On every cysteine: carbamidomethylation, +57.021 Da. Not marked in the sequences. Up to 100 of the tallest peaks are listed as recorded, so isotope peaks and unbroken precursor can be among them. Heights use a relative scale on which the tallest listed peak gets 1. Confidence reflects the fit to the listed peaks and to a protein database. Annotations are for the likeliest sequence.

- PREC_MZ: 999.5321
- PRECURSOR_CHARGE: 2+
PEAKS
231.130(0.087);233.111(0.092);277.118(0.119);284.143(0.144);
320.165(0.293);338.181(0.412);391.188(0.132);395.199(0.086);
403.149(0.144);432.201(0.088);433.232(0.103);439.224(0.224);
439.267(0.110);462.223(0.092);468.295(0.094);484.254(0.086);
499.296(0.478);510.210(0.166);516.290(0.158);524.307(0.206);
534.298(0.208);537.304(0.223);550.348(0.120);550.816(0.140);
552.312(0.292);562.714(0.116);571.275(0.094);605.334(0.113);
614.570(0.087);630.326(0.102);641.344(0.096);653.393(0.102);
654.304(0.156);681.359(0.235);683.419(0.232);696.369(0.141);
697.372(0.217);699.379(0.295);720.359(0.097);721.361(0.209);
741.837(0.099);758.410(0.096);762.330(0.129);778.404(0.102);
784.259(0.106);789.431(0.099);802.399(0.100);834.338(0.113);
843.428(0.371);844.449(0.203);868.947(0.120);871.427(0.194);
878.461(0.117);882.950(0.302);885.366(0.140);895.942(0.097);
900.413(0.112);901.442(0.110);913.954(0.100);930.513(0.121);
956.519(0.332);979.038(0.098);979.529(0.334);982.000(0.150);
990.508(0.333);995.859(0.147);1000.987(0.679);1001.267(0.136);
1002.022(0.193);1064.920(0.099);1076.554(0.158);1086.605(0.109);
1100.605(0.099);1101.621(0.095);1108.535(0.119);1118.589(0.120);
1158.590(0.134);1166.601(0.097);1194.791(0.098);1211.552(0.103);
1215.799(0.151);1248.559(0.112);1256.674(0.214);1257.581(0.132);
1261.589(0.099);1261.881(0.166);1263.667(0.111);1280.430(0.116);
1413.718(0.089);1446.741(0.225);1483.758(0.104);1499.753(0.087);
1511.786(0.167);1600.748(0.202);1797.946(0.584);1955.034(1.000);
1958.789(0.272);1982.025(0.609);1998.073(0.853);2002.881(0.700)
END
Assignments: 499.296 [y4], 683.419 [y6], 956.519 [y8], 1446.741 [y12], 1797.946 [y15], 338.181 [b3], 439.224 [b4], 552.312 [b5], 699.379 [b6], 871.427 [b8], 1499.753 [b13], 641.344 [y11-18^2], 320.165 [b3-18], 534.298 [b5-18], 681.359 [b6-18], 843.428 [a8], 990.508 [precursor-18^2]
Plausible peptides:
  SLHTLFGDK[Carbamyl]LCAIPNLR (confidence 0.90)
Monoisotopic mass: 1997.0517 Da | Intensity explained: 26% | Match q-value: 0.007 | Protein: Albumin (Alb, P07724) | Neutral mass: 1997.050 Da | Residues whose order the peaks leave open: S1-L2, G7-D8, L10-C11, A12-I13, P14-R17

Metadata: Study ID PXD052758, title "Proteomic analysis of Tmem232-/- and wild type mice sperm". Derived from Mus musculus. Sample conditions: material: sperm from caudal epididymis; time: 8 weeks old; multiplexed genotypes: Tmem232 knockout and wild type. Peptides were generated by digestion with trypsin. Which instrument? timsTOF Pro. Peaks come from MaxQuant's processed lists, in which most multiply charged fragments are given as 1+.